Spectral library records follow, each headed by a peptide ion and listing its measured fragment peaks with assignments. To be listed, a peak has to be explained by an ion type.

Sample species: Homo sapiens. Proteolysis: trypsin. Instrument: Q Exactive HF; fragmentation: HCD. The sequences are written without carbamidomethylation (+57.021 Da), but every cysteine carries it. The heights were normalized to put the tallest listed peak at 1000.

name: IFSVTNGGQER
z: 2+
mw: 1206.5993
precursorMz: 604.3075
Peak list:
947.453 (1000) <y9>,
233.165 (673) <a2>,
761.354 (598) <y7>,
120.081 (520) <imm. F>,
261.160 (276) <b2>,
660.304 (244) <y6>,
175.119 (216) <y1>,
330.180 (209) <b3-H2O>,
860.419 (187) <y8>,
1094.519 (152) <y10>,
348.192 (142) <b3>,
546.266 (128) <y5>,
465.225 (67) <y9-H2O(2+)>
Reliability: 99%

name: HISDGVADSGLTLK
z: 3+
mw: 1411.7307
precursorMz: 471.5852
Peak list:
129.102 (1000) <y1-H2O>,
147.113 (318) <y1>,
130.086 (180) <y1-NH3>,
510.229 (155) <b5>,
110.072 (140) <imm. H>,
609.298 (114) <b6>,
389.185 (107) <b8-H2O(2+)>,
568.275 (89) <b12-H2O(2+)>,
618.386 (82) <y6>,
733.414 (77) <y7>,
251.149 (73) <b2>,
223.155 (63) <a2>,
804.456 (56) <y8>,
361.243 (45) <y3>,
531.352 (44) <y5>,
581.305 (39) <a6>,
260.197 (38) <y2>
Reliability: 99%